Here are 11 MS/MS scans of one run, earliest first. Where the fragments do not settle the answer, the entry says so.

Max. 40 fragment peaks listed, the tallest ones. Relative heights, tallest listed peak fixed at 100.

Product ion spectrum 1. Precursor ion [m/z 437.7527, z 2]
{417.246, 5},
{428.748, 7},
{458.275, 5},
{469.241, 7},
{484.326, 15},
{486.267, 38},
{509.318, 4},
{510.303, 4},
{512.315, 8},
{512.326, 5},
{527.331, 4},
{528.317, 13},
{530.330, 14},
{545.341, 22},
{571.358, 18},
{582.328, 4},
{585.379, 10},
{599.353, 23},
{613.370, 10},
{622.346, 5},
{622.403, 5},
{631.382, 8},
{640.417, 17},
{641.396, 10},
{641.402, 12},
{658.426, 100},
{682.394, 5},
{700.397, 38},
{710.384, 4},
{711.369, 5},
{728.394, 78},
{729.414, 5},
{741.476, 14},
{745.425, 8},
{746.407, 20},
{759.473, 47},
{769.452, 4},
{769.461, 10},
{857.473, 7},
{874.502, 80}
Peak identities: 545.341: y4, 658.426: y5, 759.473: y6, 486.267: b4, 599.353: b5, 728.394: b6, 527.331: y4-H2O, 528.317: y4-NH3, 640.417: y5-H2O, 641.396: y5-NH3, 469.241: b4-NH3, 582.328: b5-NH3, 710.384: b6-H2O, 711.369: b6-NH3, 458.275: a4, 571.358: a5, 700.397: a6, 428.748: precursor-H2O²⁺, 874.502: precursor, 484.326: int TLRL
Potential peptides:
#1 DTLRLEK: 0.99

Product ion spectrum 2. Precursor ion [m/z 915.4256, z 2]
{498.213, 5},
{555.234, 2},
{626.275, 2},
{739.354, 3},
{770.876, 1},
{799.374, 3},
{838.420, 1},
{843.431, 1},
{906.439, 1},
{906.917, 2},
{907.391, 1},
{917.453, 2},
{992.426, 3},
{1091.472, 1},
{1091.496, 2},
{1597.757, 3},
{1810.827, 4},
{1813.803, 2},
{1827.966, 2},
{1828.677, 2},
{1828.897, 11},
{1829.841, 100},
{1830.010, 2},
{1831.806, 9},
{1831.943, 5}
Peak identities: none
Potential peptides: no confident match
Several fragments fit a peptide of similar m/z: TMGHAGAIVGGDEDTAQAK, 2+, precursor 914.93. Ions: 498.213: b5, 555.234: b6, 626.275: b7, 739.354: b8, 838.420: b9

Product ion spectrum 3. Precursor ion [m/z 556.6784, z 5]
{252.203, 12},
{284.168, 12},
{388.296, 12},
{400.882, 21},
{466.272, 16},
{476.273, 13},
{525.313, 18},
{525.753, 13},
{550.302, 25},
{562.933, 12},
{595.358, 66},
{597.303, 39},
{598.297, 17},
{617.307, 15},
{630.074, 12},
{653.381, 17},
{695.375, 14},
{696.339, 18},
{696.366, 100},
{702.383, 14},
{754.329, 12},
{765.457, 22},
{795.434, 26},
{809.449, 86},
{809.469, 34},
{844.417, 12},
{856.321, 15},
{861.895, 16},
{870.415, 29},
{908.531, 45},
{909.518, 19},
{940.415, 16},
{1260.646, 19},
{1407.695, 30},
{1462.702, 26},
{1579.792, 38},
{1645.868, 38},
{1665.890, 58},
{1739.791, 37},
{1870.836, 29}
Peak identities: none
Potential peptides: unknown

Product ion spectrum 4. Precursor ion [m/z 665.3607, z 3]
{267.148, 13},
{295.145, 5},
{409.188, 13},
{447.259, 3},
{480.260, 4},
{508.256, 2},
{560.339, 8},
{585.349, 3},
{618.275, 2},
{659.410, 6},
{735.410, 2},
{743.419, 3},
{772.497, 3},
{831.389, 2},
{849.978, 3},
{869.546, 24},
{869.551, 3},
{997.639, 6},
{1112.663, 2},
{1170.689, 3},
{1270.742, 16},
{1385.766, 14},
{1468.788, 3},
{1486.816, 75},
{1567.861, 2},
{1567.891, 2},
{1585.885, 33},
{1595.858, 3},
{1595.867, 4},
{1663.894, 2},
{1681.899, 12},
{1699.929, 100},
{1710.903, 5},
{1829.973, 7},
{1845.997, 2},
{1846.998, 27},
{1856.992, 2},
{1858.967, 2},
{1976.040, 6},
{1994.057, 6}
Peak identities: none
Potential peptides: none found
Several fragments fit a peptide of similar m/z: FFNVTNTGDKPLVLSNVK, 3+, precursor 665.03. Ions: 295.145: b2, 409.188: b3, 447.259: y4, 508.256: b4, 560.339: y5, 659.410: y6, 772.497: y7, 869.546: y8, 997.639: y9, 1112.663: y10, 1270.742: y12, 1845.997: y17

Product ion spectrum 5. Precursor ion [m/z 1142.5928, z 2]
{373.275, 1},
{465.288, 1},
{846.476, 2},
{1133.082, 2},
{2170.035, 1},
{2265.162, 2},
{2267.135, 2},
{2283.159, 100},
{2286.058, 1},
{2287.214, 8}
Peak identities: none
Potential peptides: unidentified

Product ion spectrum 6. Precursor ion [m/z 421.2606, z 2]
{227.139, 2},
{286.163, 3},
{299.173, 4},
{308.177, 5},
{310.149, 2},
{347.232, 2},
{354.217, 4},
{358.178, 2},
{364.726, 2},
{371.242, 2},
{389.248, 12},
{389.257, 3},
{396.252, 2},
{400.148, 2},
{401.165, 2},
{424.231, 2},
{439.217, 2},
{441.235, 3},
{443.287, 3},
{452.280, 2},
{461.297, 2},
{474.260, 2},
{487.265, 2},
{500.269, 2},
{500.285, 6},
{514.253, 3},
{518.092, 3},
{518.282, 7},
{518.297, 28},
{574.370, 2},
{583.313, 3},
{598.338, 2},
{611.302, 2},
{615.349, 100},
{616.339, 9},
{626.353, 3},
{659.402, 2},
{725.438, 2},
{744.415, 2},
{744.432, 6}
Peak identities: none
Potential peptides: not identified

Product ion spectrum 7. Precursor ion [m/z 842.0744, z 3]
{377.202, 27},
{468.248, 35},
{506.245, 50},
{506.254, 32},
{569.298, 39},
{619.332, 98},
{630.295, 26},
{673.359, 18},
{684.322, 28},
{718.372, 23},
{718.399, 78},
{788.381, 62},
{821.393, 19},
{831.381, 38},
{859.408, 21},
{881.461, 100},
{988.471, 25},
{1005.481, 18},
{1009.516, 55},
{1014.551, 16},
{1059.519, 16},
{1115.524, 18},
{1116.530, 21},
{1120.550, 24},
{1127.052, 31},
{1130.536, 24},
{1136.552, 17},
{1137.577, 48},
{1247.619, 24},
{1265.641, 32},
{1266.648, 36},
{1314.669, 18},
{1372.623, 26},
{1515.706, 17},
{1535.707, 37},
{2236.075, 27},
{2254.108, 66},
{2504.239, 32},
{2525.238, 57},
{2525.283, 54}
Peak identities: none
Potential peptides: none found

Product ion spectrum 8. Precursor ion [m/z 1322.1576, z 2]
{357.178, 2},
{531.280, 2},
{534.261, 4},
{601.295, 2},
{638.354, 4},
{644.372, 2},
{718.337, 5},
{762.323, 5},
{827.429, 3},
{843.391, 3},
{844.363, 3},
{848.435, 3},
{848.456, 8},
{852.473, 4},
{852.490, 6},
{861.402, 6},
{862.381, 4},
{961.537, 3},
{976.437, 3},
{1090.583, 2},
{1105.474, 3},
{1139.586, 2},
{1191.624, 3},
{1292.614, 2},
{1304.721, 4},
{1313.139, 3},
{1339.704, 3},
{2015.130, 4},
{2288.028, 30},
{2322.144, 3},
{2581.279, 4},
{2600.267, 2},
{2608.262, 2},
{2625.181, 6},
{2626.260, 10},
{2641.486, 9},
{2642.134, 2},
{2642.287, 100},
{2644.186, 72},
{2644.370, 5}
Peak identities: none
Potential peptides: no peptide assigned
Several fragments fit a peptide of similar m/z: ATFDVNNVNFTDLTELGFLDTPAK, 2+, precursor 1321.65. Ions: 531.280: y5, 848.456: y8, 961.537: y9, 1090.583: y10, 1191.624: y11

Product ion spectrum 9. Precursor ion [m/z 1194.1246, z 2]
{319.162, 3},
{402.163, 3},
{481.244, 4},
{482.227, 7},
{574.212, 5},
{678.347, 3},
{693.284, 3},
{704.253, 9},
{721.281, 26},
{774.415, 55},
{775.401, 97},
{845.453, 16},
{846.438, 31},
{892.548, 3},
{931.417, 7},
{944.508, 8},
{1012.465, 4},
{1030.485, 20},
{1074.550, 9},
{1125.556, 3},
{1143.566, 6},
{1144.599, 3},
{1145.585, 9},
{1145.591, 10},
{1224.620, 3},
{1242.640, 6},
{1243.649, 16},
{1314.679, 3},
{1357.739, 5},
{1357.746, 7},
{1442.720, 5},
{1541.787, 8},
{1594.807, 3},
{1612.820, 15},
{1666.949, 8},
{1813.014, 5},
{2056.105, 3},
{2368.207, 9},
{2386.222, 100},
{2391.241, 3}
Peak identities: none
Potential peptides: unidentified
Several fragments fit a peptide of similar m/z: DTNAGDFPLVLVAEVAPPVYNGK, 2+, precursor 1193.62. Ions: 402.163: b4, 481.244: y4, 574.212: b6, 721.281: b7, 774.415: y7, 845.453: y8, 931.417: b9, 1030.485: b10, 1143.566: b11, 1144.599: y11, 1242.640: b12, 1442.720: b14, 1541.787: b15, 1612.820: b16, 1813.014: y17, 2056.105: y20

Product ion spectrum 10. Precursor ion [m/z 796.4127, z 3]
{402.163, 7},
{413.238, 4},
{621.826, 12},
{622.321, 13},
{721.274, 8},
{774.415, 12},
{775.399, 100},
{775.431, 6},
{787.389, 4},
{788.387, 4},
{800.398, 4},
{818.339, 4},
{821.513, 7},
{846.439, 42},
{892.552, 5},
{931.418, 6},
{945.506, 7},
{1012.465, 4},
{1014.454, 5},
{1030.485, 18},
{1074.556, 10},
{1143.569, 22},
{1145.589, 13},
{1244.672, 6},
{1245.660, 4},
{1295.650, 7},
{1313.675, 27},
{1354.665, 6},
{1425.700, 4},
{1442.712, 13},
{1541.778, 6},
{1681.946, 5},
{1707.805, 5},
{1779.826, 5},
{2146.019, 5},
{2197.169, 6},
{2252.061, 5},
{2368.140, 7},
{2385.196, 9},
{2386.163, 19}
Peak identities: none
Potential peptides: unassigned

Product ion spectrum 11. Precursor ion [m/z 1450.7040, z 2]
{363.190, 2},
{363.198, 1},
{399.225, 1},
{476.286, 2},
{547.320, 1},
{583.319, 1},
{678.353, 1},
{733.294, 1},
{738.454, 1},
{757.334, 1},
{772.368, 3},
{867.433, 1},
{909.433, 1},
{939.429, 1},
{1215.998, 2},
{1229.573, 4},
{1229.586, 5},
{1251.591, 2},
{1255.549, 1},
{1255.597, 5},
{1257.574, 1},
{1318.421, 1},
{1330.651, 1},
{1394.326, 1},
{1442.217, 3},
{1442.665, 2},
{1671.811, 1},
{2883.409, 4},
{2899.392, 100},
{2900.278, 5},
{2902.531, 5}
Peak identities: none
Potential peptides: unknown
Several fragments fit a peptide of similar m/z: ADVIVC[Carbamidomethyl]GGSEAAVTASGVGGFNAMMALSTR, 2+, precursor 1450.19. Ions: 363.198: y3, 399.225: b4, 476.286: y4, 547.320: y5, 772.368: b8, 1229.586: b13, 1255.597: y12

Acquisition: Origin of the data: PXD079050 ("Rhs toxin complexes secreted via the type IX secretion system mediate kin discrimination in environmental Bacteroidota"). The sample originates from Chryseobacterium nematophagum. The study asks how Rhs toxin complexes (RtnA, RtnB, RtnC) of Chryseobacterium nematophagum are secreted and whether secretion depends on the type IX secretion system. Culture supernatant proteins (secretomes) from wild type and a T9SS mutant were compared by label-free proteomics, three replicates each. Sample conditions: material: culture supernatant (secreted proteins); time: overnight culture; extract: TCA precipitation. Digestion protease: trypsin. The data come from timsTOF HT.